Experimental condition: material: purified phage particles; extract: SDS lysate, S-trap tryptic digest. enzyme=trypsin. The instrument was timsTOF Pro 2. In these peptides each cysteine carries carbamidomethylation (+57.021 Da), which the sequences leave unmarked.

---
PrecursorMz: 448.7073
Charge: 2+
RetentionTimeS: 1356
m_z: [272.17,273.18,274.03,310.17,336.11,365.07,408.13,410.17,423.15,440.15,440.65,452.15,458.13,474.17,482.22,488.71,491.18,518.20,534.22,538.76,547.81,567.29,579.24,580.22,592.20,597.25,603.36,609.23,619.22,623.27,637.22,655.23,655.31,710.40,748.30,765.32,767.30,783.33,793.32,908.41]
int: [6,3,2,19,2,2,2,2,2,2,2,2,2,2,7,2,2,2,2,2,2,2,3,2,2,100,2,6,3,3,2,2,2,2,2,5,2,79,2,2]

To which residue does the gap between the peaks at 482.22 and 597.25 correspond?
A gap of 115.03 fits aspartate (D), residue mass 115.03.

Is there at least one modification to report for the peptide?
The answer is no.

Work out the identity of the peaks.
310.17 y2
482.22 y4
597.25 y5
783.33 y6
579.24 y5-H2O
580.22 y5-NH3
765.32 y6-H2O
474.17 int(WDGD)

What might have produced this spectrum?
LWDGDYK (0.99)